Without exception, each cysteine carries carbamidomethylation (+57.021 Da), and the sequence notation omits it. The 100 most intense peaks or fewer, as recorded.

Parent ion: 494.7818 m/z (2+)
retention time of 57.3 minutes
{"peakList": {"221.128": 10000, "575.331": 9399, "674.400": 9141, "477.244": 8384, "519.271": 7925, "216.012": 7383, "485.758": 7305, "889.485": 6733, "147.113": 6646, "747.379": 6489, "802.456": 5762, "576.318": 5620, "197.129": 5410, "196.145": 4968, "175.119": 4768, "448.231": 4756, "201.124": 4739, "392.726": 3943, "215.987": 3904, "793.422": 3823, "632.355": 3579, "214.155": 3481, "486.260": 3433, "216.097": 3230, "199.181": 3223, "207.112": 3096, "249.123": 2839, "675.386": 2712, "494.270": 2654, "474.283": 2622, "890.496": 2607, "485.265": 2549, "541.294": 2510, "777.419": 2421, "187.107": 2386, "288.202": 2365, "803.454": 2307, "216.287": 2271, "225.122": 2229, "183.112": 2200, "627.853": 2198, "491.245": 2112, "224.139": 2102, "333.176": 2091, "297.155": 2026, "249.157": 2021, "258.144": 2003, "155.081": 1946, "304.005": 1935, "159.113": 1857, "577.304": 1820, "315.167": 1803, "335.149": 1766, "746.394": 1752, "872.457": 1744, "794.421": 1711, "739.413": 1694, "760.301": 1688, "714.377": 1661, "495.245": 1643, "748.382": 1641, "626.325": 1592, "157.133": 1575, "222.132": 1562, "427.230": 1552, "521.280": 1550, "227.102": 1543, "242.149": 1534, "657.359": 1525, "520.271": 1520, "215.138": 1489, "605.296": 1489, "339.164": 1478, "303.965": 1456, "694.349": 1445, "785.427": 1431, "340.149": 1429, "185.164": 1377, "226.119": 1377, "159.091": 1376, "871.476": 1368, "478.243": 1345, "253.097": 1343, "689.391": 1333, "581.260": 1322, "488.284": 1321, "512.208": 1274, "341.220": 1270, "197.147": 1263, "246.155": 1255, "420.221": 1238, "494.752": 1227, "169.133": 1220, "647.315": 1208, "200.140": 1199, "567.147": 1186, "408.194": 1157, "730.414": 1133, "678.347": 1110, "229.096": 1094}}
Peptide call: VSQVTWLR (very strong)
PTMs: none
Molecular formula: C45H73N13O12
Calculated monoisotopic mass: 987.5502 Da
Matched intensity: 23%
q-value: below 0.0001
Neutral mass: 987.549 Da
Order not fixed by the main ion series: none
Annotated peaks:
immonium W	159.091
a2	159.113
y1	175.119
b2	187.107
y2	288.202
b3-H2O	297.155
b3	315.167
y6-H2O++	392.726
y3	474.283
y4	575.331
y5	674.400
y6-NH3	785.427
y6	802.456
y6 iso1	803.454
y7-H2O	871.476
y7-NH3	872.457
y7	889.485
y7 iso1	890.496
Probable second peptide in the scan: SQIHDIVLVGGSTR, charge 3, m/z 494.61; its peaks: b2 216.097, y4 420.221, y5 477.244, y7 689.391, b6 694.349, b7 793.422

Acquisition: This sample is of Bos taurus origin. Proteins were proteolysed with trypsin. The mass spectrometer used was Q Exactive, with HCD as the fragmentation method.